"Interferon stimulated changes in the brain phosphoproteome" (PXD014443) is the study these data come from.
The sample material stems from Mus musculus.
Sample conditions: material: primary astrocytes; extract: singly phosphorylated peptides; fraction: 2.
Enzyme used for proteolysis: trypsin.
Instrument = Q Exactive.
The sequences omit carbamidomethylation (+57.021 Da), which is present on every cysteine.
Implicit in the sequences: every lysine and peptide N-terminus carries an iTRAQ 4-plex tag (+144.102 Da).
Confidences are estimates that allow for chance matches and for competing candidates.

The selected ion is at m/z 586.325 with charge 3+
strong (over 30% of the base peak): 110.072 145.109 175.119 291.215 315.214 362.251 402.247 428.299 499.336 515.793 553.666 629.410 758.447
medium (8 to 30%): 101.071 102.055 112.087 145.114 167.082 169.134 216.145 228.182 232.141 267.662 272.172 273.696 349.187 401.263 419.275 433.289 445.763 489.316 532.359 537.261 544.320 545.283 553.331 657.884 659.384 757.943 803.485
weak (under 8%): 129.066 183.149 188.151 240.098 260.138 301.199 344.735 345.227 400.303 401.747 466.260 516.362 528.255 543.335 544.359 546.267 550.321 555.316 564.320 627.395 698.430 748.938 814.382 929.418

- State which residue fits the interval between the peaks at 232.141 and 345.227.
  Gap 113.086: leucine or isoleucine (L/I), residue mass 113.084.

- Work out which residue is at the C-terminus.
  K = lysine.

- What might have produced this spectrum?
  {"SLAKDSAS[+79.9663]PIQK": 0.98}

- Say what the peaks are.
  291.22: y1, 402.25: b5²⁺, 553.67: prec-H3PO4³⁺, 515.79: b8-H3PO4²⁺, 145.11: cleaved tag, 629.41: y4, 315.21: y4²⁺, 419.28: y2, 101.07: Q immonium, 232.14: b1, 657.88: y10-H3PO4²⁺, 401.26: y2-H2O, 532.36: y3, 803.49: b5, 445.76: b6²⁺, 564.32: b9-H3PO4²⁺, 698.43: y5-H3PO4, 344.74: b4²⁺, 345.23: b2

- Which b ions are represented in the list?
  b1, b2, b4, b5 and b6.